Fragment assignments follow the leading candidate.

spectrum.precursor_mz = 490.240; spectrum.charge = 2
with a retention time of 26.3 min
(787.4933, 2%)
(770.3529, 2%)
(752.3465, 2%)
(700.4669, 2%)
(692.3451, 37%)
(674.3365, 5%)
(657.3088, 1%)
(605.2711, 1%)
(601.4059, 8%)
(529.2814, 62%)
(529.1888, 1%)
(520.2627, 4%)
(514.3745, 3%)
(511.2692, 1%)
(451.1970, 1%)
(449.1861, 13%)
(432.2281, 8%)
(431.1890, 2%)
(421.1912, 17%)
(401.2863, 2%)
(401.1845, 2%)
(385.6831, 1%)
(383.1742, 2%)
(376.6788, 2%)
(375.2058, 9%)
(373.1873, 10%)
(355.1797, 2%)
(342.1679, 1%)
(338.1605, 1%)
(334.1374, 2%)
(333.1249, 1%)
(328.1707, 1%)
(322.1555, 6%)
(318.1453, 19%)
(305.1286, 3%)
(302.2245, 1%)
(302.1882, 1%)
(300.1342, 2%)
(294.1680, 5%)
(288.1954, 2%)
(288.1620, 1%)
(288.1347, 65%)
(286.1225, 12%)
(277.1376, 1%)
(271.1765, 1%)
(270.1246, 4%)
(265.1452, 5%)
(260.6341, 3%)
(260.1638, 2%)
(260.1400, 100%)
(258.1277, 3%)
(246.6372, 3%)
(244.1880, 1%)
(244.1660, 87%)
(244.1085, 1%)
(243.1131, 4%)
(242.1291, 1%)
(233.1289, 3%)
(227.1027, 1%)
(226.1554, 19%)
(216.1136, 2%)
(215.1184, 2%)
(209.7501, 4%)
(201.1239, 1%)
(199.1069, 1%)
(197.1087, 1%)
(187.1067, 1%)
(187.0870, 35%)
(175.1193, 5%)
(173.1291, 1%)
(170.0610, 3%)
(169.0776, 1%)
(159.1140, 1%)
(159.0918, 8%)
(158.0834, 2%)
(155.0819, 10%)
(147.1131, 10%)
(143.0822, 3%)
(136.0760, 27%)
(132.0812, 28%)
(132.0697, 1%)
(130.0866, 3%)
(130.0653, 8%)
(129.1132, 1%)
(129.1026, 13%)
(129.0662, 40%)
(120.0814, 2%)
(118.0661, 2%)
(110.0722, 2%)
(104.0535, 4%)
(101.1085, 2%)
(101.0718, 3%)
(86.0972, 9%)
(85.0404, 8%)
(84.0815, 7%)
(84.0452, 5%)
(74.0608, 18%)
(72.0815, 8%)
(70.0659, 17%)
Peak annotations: 70.0659: P immonium; 74.0608: a1; 84.0815: K-NH3 immonium; 101.1085: K immonium; 104.0535: M immonium; 129.1026: y1-H2O; 130.0866: y1-NH3; 136.0760: Y immonium; 147.1131: y1; 155.0819: internal-PG; 159.0918: W immonium; 226.1554: y2-H2O; 244.1660: y2; 260.1400: a2; 265.1452: y5(2+); 270.1246: b2-H2O; 286.1225: internal-PGM; 288.1347: b2; 318.1453: internal-YPG; 338.1605: y6-NH3(2+); 375.2058: y3; 383.1742: internal-PGMP; 432.2281: y4; 449.1861: internal-YPGM; 451.1970: b3; 529.2814: y5; 605.2711: b5; 692.3451: y6
Likeliest peptide: TWYPGMPK
Assignment confidence: firm
Could also be: n/a
PTMs: none; Cleavages seen: 6 of 7; Observed mass: 978.465 Da
Likely interfering peptide: RHPEYSVSLLLR/3 at m/z 490.61, with 175.1193: y1; 294.1680: b2; 401.2863: y3; 514.3745: y4; 520.2627: b4; 601.4059: y5

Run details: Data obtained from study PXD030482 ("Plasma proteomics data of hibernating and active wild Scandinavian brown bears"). Sample: Ursus arctos arctos. Recorded for this sample: material: blood plasma (EDTA); extract: 50K MWCO filter permeate. Protein digestion was performed with trypsin. Tandem mass spectra were obtained on Q Exactive HF by means of HCD fragmentation.